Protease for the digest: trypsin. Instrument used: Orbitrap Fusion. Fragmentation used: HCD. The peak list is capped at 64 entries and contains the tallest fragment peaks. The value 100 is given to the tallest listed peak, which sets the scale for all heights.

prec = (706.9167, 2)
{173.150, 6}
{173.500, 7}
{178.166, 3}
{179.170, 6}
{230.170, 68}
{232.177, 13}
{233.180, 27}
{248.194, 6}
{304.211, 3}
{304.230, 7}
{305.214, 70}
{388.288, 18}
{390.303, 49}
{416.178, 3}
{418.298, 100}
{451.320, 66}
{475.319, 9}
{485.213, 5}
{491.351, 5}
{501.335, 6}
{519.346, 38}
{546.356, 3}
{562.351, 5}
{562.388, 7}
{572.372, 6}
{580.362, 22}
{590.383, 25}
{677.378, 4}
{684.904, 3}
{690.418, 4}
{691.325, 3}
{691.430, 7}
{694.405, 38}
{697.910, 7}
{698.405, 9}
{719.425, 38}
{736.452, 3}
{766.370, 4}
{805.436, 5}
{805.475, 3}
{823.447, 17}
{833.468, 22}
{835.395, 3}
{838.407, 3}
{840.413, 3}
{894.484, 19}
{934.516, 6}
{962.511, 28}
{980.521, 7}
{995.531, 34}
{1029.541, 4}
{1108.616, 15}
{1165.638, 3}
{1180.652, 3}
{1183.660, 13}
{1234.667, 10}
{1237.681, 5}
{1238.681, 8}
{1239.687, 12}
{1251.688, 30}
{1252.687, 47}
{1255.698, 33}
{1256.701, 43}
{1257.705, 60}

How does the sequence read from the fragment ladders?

For precursor m/z 706.9167 and charge 2+: neutral mass 1411.819 Da.

Series: y; read from: C-terminus; start: water plus a proton (19.018):
y1 451.320: +432.302 = K(+304.21)
y2 580.362: +129.042 = E
y3 694.405: +114.043 = N
y4 823.447: +129.042 = E
y5 894.484: +71.037 = A
y6 995.531: +101.047 = T
Step from the final y ion to the whole peptide (MH+): 417.30 = L/I with the terminal +304.21

b ions: N-terminus first, starting mass one proton (1.007):
b1 418.298: +417.291 = L/I with the terminal +304.21
b2 519.346: +101.048 = T
b3 590.383: +71.037 = A
b4 719.425: +129.042 = E
b5 833.468: +114.043 = N
b6 962.511: +129.043 = E
Subtract the last b ion from the whole peptide (MH+, less water): 432.30 = K(+304.21)

With a calculated mass of 1411.817 Da, [TMTpro]-LTAENEK[TMTpro] is the matched peptide. Note that the steps do not separate L from I.

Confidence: firm
Labelled peaks: 305.21 -> whole tag | 390.30 -> a(1) | 416.18 -> internal-TAEN | 418.30 -> b(1) | 451.32 -> y(1) | 491.35 -> a(2) | 501.34 -> b(2)-H2O | 519.35 -> b(2) | 562.35 -> y(2)-H2O | 562.39 -> a(3) | 572.37 -> b(3)-H2O | 580.36 -> y(2) | 590.38 -> b(3) | 677.38 -> y(3)-NH3 | 691.43 -> a(4) | 694.41 -> y(3) | 697.91 -> p-H2O²⁺ | 698.41 -> p-NH3²⁺ | 719.43 -> b(4) | 805.44 -> y(4)-H2O | 805.48 -> a(5) | 823.45 -> y(4) | 833.47 -> b(5) | 894.48 -> y(5) | 934.52 -> a(6) | 962.51 -> b(6) | 995.53 -> y(6)